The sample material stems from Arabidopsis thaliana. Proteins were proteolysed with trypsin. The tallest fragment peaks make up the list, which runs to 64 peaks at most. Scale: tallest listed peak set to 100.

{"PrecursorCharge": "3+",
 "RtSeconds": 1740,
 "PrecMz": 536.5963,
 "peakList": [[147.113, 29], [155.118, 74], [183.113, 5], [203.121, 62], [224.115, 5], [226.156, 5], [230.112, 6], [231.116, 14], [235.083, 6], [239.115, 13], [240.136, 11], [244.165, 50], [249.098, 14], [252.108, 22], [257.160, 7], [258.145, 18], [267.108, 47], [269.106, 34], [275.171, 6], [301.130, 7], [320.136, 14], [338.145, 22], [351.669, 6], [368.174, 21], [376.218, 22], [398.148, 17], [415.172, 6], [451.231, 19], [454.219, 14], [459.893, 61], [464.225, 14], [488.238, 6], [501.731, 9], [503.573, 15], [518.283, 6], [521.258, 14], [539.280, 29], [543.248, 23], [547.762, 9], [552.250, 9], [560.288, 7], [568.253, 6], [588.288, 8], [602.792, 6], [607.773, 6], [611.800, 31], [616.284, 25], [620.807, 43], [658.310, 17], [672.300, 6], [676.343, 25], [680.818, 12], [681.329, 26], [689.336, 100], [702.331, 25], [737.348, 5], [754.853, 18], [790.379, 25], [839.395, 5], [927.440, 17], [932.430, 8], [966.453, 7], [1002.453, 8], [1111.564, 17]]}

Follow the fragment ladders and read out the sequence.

The neutral mass is 1606.767 Da for the 3+ precursor at m/z 536.5963.

y ladder, starting at 19.018 for water plus a proton, read from the C-terminus:
y1 147.113: +128.095 = K
y2 275.171: +128.058 = Q
y3 376.218: +101.047 = T
y4 539.280: +163.062 = Y
y5 676.343: +137.063 = H
y6 790.379: +114.036 = N
y7 927.440: +137.061 = H
y9 1111.564: +184.124 = a mass that would fit A + L/I
Mass difference, last y ion to MH+: 496.21 = a stretch of undetermined residues

Starting from a proton (1.007), the b series reads from the N-terminus:
b2 231.116: +230.109 = a mass that would fit E + T, or M + V
b3 368.174: +137.058 = H
b5 568.253: +200.079 = a mass that would fit A + E, or C + P
b6 681.329: +113.076 = L/I
b8 932.430: +251.101 = a mass that would fit H + N

The complement of y 1111.564 lies 129.04 from b 368.174: E
The complement of y 1111.564 lies 71.04 from b 568.253: A

Together the steps give [230.109 Da]HEALHNHYTQK, with each open stretch written as its mass. Each L may be isoleucine.

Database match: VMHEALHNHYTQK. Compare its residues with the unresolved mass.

230.109 Da is VM, whose residues add up to 230.109.
Total: 1606.767 Da calculated, 1606.767 Da from the precursor.

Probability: 0.99
Ions assigned:
y1	147.113
a2	203.121
int. HN-CO	224.115
int. TQ	230.112
b2	231.116
int. HE-CO	239.115
int. HE-H2O	249.098
int. HN	252.108
y2-H2O	257.160
y2-NH3	258.145
int. HE	267.108
int. MH	269.106
y2	275.171
int. HY	301.130
int. HEA-H2O	320.136
int. HEA	338.145
b3	368.174
y3	376.218
int. MHE	398.148
int. NHY	415.172
int. HEAL	451.231
y11(3+)	459.893
y7(2+)	464.225
y12(3+)	503.573
y4	539.280
b5	568.253
b10-H2O(2+)	607.773
y10-H2O(2+)	611.800
y10(2+)	620.807
b11-H2O(2+)	658.310
y5	676.343
y11-NH3(2+)	680.818
b6	681.329
y11(2+)	689.336
y12(2+)	754.853
y6	790.379
y7	927.440
b8	932.430
y9	1111.564